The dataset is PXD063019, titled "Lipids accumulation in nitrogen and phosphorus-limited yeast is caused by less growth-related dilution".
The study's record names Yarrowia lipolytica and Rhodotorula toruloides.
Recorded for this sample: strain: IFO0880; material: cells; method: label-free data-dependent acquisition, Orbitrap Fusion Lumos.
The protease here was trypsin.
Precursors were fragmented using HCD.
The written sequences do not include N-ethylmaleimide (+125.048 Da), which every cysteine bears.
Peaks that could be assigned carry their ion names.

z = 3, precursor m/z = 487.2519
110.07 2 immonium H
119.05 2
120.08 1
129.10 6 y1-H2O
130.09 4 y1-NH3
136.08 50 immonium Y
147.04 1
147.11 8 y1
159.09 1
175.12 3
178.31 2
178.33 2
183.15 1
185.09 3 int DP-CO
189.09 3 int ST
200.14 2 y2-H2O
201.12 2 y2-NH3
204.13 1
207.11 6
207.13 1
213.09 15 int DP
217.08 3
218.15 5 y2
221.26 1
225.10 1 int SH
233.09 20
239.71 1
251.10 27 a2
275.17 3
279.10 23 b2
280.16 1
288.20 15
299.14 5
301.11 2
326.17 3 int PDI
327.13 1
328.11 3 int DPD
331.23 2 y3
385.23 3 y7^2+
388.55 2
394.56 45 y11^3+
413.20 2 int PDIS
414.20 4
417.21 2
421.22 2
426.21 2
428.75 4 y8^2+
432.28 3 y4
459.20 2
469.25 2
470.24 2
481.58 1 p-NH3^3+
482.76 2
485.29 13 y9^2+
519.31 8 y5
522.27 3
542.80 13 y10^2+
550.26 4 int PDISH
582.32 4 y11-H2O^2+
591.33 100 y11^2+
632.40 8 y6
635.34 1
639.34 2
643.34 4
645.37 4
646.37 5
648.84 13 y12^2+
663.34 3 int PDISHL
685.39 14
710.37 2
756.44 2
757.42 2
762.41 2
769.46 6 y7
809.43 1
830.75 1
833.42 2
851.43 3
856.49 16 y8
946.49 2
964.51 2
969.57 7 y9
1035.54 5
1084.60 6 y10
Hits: {"YDPDISHLSTLAK": "99%"}
Modifications: none; Chemical formula: C65H102N16O22; Theoretical neutral mass: 1458.7355 Da; Bonds covered: 12 of 12